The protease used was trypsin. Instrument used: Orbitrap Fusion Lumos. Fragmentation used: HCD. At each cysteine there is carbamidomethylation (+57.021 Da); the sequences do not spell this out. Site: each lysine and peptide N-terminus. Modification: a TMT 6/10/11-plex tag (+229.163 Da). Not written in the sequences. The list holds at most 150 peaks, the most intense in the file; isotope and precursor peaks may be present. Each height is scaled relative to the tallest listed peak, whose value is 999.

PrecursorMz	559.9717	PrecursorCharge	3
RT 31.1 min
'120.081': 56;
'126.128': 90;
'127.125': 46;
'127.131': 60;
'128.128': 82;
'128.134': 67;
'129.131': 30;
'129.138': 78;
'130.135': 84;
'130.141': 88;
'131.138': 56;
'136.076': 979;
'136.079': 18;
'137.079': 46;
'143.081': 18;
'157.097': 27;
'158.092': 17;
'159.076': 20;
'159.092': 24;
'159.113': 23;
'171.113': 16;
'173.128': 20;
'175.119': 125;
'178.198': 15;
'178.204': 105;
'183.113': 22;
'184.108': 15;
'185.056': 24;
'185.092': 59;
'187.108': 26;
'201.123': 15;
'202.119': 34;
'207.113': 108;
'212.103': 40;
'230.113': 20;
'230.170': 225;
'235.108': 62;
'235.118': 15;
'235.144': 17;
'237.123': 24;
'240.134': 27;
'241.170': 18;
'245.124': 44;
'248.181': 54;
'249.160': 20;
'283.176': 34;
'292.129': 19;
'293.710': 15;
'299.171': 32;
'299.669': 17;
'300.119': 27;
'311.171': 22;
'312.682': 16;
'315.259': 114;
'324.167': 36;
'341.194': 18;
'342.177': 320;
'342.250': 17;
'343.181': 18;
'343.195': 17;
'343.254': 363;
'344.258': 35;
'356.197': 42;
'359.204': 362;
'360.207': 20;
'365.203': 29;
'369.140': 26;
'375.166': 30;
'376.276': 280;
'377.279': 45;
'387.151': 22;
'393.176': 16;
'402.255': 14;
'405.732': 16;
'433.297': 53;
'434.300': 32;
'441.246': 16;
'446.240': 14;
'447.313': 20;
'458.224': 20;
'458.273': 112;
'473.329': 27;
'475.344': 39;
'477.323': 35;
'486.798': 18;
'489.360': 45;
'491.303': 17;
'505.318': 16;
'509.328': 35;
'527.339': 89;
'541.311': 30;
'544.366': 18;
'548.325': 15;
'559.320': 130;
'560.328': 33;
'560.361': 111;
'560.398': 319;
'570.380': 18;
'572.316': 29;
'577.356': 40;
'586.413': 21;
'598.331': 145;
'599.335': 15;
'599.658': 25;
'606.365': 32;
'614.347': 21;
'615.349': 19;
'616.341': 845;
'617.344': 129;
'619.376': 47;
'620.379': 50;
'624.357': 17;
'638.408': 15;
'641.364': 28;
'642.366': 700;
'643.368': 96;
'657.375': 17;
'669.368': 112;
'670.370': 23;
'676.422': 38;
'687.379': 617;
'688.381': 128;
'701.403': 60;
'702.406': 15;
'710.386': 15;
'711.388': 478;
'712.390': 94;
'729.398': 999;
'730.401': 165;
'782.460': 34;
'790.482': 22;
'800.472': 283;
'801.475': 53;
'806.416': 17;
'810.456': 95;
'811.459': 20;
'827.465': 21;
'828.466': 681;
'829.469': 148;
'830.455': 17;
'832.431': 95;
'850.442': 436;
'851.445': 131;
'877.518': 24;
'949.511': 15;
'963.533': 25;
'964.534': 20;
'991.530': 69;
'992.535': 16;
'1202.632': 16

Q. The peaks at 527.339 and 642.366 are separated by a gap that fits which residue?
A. The interval measures 115.027 and matches asparagine (N) with deamidation, residue mass 115.027.

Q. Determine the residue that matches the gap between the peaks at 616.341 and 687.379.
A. Measured gap 71.038 versus residue mass 71.037: a match to alanine (A).

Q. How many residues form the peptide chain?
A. Number of residues: 14.

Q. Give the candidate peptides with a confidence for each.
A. LPSN(deam)SVYAGTVPSR
Match confidence: 99%

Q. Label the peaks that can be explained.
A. {"175.119": "y_1", "359.204": "y_3", "458.273": "y_4", "616.341": "y_6", "687.379": "y_7", "850.442": "y_8", "949.511": "y_9", "343.254": "b_1", "527.339": "b_3", "642.366": "b_4", "729.398": "b_5", "828.466": "b_6", "991.530": "b_7", "158.092": "y_1-NH3", "245.124": "y_2-NH3", "341.194": "y_3-H2O", "342.177": "y_3-NH3", "441.246": "y_4-NH3", "541.311": "y_5-H2O", "598.331": "y_6-H2O", "299.669": "y_6-H2O++", "669.368": "y_7-H2O", "832.431": "y_8-H2O", "509.328": "b_3-H2O", "624.357": "b_4-H2O", "711.388": "b_5-H2O", "810.456": "b_6-H2O", "1202.632": "b_10-H2O", "315.259": "a_1", "701.403": "a_5", "800.472": "a_6", "963.533": "a_7", "157.097": "int. PS-CO", "159.076": "int. GT", "159.113": "int. SV-CO", "173.128": "int. TV-CO", "183.113": "int. TV-H2O", "185.092": "int. PS", "187.108": "int. SV", "201.123": "int. TV", "207.113": "int. YA-CO", "212.103": "int. AGT-H2O", "230.113": "int. AGT", "235.108": "int. YA", "292.129": "int. YAG", "300.119": "int. PSN(deam)", "387.151": "int. PSN(deam)S", "393.176": "int. YAGT", "136.076": "immonium Y", "230.170": "tag ion", "126.128": "tag reporter", "127.125": "tag reporter", "127.131": "tag reporter", "128.128": "tag reporter", "128.134": "tag reporter", "129.131": "tag reporter", "129.138": "tag reporter", "130.135": "tag reporter", "130.141": "tag reporter", "131.138": "tag reporter", "137.079": "immonium Y M+1", "343.181": "y_3-NH3 M+1", "344.258": "b_1 M+1", "360.207": "y_3 M+1", "599.335": "y_6-H2O M+1", "617.344": "y_6 M+1", "643.368": "b_4 M+1", "670.370": "y_7-H2O M+1", "688.381": "y_7 M+1", "702.406": "a_5 M+1", "712.390": "b_5-H2O M+1", "730.401": "b_5 M+1", "801.475": "a_6 M+1", "811.459": "b_6-H2O M+1", "829.469": "b_6 M+1", "851.445": "y_8 M+1", "964.534": "a_7 M+1", "992.535": "b_7 M+1"}